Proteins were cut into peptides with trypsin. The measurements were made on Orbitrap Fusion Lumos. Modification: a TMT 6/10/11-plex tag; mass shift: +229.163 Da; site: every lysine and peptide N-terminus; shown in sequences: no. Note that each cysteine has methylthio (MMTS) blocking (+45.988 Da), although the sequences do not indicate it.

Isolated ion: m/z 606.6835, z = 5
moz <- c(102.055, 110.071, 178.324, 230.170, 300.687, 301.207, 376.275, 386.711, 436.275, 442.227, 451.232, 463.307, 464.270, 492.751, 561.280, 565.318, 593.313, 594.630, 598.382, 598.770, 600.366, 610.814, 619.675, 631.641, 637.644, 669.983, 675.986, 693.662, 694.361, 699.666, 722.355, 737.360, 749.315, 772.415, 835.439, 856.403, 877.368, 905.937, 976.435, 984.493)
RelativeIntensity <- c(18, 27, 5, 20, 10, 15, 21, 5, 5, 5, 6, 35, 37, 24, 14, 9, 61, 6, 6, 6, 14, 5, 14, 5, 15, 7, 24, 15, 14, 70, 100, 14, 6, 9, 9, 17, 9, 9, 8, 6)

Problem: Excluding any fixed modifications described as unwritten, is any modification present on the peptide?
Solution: Yes, it has phosphorylation on T15.

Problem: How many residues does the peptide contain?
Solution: Length: 21 residues.

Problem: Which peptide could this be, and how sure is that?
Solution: AYEEIADEERFEVHT(+79.97)EGDHSK
Reliability: 99%

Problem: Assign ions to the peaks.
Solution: 102.055 Imm-E | 110.071 Imm-H | 230.170 tag ion | 300.687 y(3) 2+ | 301.207 b(1) | 376.275 y(1) | 386.711 y(5) 2+ | 436.275 a(2) | 442.227 y(6)-H2O 2+ | 451.232 y(6) 2+ | 463.307 y(2) | 464.270 b(2) | 492.751 y(7)-H3PO4 2+ | 561.280 y(8)-H3PO4 2+ | 565.318 a(3) | 593.313 b(3) | 600.366 y(3) | 610.814 y(9)-H3PO4 2+ | 694.361 a(4) | 722.355 b(4) | 772.415 y(5) | 835.439 b(5) | 856.403 b(12) 2+ | 905.937 b(13) 2+ | 984.493 y(7)-H3PO4

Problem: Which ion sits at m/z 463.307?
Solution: You are looking at y(2) at m/z 463.307, which corresponds to the last 2 residues (SK), charge 1+.

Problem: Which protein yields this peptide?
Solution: Myomesin 2 (Myom2, Q14BI5), residues 946 to 966.

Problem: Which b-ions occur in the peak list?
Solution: b1, b2, b3, b4, b5, b12 and b13.

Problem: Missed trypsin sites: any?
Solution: The sequence shows 1: after R10.